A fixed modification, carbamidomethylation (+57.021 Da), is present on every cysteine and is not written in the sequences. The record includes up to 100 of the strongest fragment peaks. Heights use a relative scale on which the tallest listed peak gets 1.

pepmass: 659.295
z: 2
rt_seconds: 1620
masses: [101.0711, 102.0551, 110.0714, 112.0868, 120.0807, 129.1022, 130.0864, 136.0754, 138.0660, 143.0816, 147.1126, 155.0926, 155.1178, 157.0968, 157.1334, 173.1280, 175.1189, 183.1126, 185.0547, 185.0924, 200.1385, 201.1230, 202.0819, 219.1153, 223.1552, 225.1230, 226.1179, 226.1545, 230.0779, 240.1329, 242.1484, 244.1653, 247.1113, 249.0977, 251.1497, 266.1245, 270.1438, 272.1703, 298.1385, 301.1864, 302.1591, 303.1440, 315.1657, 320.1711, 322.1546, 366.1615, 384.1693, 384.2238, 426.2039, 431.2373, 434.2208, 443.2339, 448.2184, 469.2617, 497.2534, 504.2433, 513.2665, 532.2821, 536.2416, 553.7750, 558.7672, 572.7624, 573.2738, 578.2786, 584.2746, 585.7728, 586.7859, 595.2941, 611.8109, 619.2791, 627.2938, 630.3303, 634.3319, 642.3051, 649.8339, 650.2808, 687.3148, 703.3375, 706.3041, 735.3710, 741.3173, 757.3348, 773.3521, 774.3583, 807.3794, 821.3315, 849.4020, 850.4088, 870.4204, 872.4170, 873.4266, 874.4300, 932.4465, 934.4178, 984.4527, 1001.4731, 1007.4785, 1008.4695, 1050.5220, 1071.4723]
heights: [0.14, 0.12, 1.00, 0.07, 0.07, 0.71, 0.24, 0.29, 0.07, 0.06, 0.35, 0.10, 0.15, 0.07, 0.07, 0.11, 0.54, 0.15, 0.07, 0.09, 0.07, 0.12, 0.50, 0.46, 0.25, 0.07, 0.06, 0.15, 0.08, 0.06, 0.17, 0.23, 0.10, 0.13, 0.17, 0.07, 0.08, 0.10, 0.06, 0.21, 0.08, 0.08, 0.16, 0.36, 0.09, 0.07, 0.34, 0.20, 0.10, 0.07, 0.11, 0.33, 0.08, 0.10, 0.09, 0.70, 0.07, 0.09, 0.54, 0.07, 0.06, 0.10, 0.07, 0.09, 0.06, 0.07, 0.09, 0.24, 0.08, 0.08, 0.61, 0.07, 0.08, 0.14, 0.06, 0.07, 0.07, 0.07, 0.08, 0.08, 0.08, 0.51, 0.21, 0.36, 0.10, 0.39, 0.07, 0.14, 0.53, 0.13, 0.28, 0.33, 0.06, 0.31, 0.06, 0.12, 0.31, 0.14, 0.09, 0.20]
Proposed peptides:
* M[+15.9949]VHIDEEM[+15.9949]GPK (very strong)
Monoisotopic mass: 1316.5741 Da | Backbone bonds with an ion: 10 of 10 | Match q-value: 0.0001 | Protein: Activity-dependent neuroprotector homeobox protein (ADNP, Q9H2P0)
Interpreted peaks: 102.0551 [imm. E], 110.0714 [imm. H], 129.1022 [y1-H2O+], 130.0864 [y1-NH3+], 147.1126 [y1+], 183.1126 [b2-CH4SO+], 219.1153 [a2+], 226.1545 [y2-H2O+], 244.1653 [y2+], 247.1113 [b2+], 301.1864 [y3+], 320.1711 [b3-CH4SO+], 366.1615 [b3-H2O+], 384.1693 [b3+], 384.2238 [y4-CH4SO+], 448.2184 [y4+], 469.2617 [a4+], 497.2534 [b4+], 504.2433 [y9-CH4SO++], 513.2665 [y5-CH4SO+], 536.2416 [y9++], 553.7750 [y10-CH4SO++], 585.7728 [y10++], 627.2938 [precursor-CH4SO++], 642.3051 [y6-CH4SO+], 706.3041 [y6+], 741.3173 [b6+], 757.3348 [y7-CH4SO+], 821.3315 [y7+], 870.4204 [y8-CH4SO+], 934.4178 [y8+], 1007.4785 [y9-CH4SO+], 1071.4723 [y9+]

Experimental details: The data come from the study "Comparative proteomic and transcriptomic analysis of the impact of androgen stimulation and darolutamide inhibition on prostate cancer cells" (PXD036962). Origin (species): Homo sapiens. Recorded for this sample: strain: VCaP; material: prostate cancer cell line. Digestion protease: trypsin. Acquired on Q Exactive Plus with HCD.